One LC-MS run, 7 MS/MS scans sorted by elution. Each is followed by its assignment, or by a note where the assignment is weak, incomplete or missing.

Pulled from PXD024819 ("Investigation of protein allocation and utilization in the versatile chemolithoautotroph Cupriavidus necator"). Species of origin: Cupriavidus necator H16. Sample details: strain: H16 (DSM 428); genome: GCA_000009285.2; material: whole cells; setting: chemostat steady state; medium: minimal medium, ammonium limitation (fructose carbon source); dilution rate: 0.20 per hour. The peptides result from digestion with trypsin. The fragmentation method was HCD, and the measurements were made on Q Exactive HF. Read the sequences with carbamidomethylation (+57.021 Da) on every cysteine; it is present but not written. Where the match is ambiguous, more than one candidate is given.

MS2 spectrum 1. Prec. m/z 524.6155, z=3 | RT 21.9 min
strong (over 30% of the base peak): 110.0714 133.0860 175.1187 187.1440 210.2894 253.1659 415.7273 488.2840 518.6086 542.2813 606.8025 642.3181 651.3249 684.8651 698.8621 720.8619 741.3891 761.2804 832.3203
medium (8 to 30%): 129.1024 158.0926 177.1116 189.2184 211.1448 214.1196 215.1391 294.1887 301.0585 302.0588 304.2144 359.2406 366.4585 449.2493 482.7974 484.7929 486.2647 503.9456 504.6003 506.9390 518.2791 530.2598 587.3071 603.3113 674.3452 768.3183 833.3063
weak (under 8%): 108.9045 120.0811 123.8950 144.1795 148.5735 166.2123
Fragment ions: no ion series assigned
Candidate sequences: no peptide assigned

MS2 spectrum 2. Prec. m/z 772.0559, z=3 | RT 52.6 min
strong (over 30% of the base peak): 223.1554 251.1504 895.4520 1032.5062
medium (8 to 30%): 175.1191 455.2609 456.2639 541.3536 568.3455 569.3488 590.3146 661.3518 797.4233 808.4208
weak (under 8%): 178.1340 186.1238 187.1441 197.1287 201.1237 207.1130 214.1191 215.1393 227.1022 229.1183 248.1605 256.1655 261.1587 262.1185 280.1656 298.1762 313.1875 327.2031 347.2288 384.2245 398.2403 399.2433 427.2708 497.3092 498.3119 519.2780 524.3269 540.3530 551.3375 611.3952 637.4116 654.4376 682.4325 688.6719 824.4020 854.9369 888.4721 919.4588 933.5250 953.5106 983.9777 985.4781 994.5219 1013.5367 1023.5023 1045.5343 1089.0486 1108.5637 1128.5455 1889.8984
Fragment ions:
175.1191 → y1
797.4233 → y14^2+
854.9369 → y15^2+
919.4588 → y16^2+
983.9777 → y17^2+
1032.5062 → y18^2+
688.6719 → y18^3+
1089.0486 → y19^2+
251.1504 → b2
1023.5023 → y18-H2O^2+
223.1554 → a2
227.1022 → internal-PE
256.1655 → internal-AAL
Candidate sequences:
- HLPEEDAFATLEAALPYRDR [probable]
Modifications: none | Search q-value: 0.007 | Protein match: Adenine deaminase (H16_A1014, Q0KCW5)
Likely co-fragmented peptide: ITTINAAAGTGSFNVSFAAGDVTK, 3+, precursor 771.73. Ions: b2 215.1393, y2 248.1605, y3 347.2288, y5 519.2780, y6 590.3146, y7 661.3518, y8 808.4208, y9 895.4520, y10 994.5219, y11 1108.5637

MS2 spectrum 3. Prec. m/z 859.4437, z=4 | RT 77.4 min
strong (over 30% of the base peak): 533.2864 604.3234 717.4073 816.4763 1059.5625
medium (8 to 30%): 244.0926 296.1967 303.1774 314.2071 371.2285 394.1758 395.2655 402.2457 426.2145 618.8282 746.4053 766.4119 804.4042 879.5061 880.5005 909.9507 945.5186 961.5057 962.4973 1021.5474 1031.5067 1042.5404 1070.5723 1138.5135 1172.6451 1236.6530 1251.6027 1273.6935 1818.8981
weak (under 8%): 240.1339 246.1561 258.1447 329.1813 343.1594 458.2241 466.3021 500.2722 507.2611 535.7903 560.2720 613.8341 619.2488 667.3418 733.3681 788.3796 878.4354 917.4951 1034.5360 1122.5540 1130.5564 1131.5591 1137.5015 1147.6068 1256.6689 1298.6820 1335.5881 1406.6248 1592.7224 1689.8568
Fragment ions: no ion series assigned
Candidate sequences: unidentified

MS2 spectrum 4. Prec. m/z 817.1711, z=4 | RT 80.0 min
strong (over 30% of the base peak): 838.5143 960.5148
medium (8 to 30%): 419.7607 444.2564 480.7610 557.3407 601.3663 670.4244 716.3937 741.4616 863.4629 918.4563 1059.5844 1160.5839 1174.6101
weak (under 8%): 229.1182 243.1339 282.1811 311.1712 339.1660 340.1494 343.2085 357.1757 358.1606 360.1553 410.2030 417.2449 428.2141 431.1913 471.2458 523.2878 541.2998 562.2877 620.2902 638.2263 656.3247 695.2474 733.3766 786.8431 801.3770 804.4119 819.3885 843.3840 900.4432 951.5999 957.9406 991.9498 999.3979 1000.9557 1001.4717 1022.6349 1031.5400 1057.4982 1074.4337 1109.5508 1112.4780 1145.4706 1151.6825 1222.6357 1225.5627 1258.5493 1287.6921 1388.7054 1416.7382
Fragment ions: no ion series assigned
Candidate sequences: not identified
Several fragments fit a peptide of similar m/z: EAGVAIDYVLEIDVPFDAIIER, 3+, precursor 816.43. Ions: b4 357.1757, y3 417.2449, b5 428.2141, b6 541.2998, y5 601.3663, b7 656.3247, y6 716.3937, b8 819.3885, y7 863.4629, b9 918.4563, y8 960.5148, b10 1031.5400, y9 1059.5844, b11 1160.5839, y10 1174.6101, y11 1287.6921, y12 1416.7382

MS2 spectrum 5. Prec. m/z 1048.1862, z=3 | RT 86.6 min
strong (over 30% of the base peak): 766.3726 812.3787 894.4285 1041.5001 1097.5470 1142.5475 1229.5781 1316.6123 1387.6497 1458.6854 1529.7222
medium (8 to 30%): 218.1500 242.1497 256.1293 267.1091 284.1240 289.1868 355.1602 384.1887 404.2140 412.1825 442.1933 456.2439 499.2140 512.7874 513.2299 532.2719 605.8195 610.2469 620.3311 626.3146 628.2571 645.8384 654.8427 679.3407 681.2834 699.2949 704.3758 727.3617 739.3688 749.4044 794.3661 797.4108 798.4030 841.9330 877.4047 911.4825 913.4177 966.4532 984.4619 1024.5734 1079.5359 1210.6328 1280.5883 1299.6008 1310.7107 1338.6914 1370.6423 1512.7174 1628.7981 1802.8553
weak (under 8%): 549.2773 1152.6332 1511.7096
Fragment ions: no ion series assigned
Candidate sequences: no confident match

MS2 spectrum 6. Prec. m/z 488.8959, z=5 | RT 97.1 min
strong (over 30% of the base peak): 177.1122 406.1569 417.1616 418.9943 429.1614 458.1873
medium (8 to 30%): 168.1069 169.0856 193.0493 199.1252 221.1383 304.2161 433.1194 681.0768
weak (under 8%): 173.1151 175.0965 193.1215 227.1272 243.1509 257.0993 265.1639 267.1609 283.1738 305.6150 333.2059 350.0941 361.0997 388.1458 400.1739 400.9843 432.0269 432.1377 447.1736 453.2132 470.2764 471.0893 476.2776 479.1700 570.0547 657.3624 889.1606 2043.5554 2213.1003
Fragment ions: no ion series assigned
Candidate sequences: unidentified

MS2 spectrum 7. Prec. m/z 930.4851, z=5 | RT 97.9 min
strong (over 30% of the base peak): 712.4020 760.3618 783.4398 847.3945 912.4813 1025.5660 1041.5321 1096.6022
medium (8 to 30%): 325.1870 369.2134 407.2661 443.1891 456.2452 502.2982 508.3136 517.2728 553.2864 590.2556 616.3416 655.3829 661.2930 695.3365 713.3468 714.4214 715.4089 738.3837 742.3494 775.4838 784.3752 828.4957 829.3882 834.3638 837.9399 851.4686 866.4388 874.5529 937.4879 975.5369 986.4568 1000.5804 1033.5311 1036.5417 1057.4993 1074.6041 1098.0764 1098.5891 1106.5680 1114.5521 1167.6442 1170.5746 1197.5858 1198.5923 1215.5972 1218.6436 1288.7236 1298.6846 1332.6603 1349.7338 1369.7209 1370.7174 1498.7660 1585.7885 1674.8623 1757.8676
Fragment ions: no ion series assigned
Candidate sequences: no peptide assigned